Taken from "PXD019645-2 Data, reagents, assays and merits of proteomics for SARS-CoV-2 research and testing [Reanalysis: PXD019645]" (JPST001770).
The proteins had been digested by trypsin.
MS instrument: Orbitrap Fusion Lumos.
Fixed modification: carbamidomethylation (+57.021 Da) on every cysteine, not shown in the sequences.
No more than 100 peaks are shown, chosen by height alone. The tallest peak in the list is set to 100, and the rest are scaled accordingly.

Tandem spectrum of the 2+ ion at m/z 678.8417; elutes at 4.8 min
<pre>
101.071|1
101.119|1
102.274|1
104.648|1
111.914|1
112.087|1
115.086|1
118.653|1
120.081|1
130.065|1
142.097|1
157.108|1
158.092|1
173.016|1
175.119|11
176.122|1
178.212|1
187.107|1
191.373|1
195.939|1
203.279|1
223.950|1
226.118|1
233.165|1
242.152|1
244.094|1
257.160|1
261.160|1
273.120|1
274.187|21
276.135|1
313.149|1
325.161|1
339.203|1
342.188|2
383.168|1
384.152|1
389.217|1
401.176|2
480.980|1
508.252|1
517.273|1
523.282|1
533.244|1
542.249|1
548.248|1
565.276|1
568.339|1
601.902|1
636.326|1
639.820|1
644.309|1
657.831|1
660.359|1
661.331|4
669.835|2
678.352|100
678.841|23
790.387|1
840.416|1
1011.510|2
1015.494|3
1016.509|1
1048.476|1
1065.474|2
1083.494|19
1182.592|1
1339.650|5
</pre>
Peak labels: {"678.841": "parent 2+", "274.187": "y2", "1083.494": "b9", "175.119": "y1", "1015.494": "y8", "669.835": "parent-H2O 2+", "1065.474": "b9-H2O", "342.188": "b3", "158.092": "a2", "257.160": "y2-NH3", "101.071": "a1", "508.252": "y8 2+", "790.387": "y6", "389.217": "y3", "325.161": "b3-NH3", "244.094": "int. QD", "226.118": "int. PQ", "533.244": "b9-H2O 2+", "112.087": "imm R-NH3", "840.416": "b7", "542.249": "b9 2+", "313.149": "int. PQS", "517.273": "y4", "157.108": "y1-H2O", "176.122": "y1 isotope", "636.326": "b6-H2O"}
Best hit: QGRPQSWQDVR
Chance of being right: 99%
Close rivals: none found
Calculated mass: 1355.6694 Da; Precursor error: -0.4 ppm; Matched intensity: 41%; Backbone bonds with an ion: 6 of 10; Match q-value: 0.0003; Neutral mass: 1355.669 Da; Residues whose order the peaks leave open: Q1-R3, P4-Q5, S6-W7